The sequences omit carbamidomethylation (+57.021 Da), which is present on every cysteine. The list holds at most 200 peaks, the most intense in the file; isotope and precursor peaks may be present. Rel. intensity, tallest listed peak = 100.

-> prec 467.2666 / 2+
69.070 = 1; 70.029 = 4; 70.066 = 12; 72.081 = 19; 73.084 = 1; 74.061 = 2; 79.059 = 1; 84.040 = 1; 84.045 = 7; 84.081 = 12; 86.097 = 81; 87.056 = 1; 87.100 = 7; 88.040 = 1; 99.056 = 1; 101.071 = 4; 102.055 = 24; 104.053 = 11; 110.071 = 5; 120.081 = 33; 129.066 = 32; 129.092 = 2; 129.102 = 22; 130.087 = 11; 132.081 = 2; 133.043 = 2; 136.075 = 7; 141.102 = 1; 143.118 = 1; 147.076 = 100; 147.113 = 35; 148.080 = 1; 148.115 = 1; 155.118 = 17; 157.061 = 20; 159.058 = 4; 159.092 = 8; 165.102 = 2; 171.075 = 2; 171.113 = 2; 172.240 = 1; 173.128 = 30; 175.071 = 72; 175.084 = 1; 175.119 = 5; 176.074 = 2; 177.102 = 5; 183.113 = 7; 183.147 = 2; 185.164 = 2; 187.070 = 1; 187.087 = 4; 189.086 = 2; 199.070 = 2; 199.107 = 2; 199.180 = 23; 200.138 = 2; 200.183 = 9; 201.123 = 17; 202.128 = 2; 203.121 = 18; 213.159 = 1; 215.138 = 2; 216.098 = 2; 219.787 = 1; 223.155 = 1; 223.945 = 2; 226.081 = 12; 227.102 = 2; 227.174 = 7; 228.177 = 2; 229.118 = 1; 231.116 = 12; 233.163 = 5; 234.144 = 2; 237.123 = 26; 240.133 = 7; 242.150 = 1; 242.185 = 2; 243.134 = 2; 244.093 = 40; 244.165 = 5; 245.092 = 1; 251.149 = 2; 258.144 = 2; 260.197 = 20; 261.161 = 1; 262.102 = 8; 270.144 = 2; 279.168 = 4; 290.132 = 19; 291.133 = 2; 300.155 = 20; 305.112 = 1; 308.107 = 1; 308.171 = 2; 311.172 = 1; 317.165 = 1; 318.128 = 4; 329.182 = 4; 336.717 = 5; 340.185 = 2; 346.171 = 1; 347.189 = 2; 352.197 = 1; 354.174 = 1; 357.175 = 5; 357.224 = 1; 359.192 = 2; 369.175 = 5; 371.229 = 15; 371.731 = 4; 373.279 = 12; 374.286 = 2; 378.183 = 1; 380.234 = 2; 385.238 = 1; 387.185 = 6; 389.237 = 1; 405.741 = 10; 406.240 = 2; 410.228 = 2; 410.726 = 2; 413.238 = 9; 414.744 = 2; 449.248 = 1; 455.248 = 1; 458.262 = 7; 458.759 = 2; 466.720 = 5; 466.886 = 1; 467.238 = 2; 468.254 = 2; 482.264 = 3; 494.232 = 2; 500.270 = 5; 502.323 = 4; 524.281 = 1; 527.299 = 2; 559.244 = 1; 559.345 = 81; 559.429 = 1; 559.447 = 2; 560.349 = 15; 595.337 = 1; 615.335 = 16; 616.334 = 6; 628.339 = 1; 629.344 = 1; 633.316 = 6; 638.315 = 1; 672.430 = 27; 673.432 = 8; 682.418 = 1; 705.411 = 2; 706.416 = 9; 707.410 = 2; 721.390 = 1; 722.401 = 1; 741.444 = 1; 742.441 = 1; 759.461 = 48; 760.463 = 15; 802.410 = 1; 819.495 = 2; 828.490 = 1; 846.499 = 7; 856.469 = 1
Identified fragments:
| m/z | ion |
|---|---|
| 147.113 | y1 +K |
| 260.197 | y2 +L |
| 373.279 | y3 +L |
| 502.323 | y4 +E |
| 559.345 | y5 +G |
| 672.430 | y6 +L |
| 336.717 | y6++ |
| 759.461 | y7 +S |
| 380.234 | y7++ |
| 846.499 | y8 +S |
| 175.071 | b2 +SS |
| 262.102 | b3 +S |
| 129.102 | y1-H2O |
| 130.087 | y1-NH3 |
| 242.185 | y2-H2O |
| 741.444 | y7-H2O |
| 371.229 | y7-H2O++ |
| 828.490 | y8-H2O |
| 414.744 | y8-H2O++ |
| 157.061 | b2-H2O |
| 244.093 | b3-H2O |
| 357.175 | b4-H2O |
| 147.076 | a2 |
| 458.262 | parent-H2O++ |
| 143.118 | int LG-CO |
| 171.113 | int LG |
| 173.128 | int SL-CO |
| 183.113 | int SL-H2O |
| 187.070 | int GE |
| 199.180 | int LL-CO |
| 201.123 | int SL |
| 215.138 | int EL-CO |
| 227.174 | int LL |
| 240.133 | int SLG-H2O |
| 243.134 | int EL |
| 258.144 | int SLG |
| 300.155 | int LGE |
| 387.185 | int SLGE |
| 413.238 | int LGEL |
| 84.045 | imm. E-H2O |
| 84.081 | imm. K-NH3 |
| 86.097 | imm. L/I |
| 102.055 | imm. E |
| 87.100 | imm. L/I isotope |
| 148.080 | a2 isotope |
| 148.115 | y1 isotope |
| 176.074 | b2 isotope |
| 202.128 | int SL isotope |
| 228.177 | int LL isotope |
| 371.731 | y7-H2O++ isotope |
| 374.286 | y3 isotope |
| 458.759 | parent-H2O++ isotope |
| 560.349 | y5 isotope |
| 673.432 | y6 isotope |
| 760.463 | y7 isotope |
Best match: SSSLGELLK 0.99
Calculated monoisotopic mass: 932.5179 Da | Share of listed intensity explained: 65% | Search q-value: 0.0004 | Order not fixed by the main ion series: none

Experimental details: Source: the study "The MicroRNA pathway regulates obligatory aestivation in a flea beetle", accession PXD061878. Sample organism: Psylliodes chrysocephalus. Conditions of this sample: material: whole body, adult females (pool of 4). Cleavage enzyme: trypsin. Fragmentation: HCD; instrument: Q Exactive.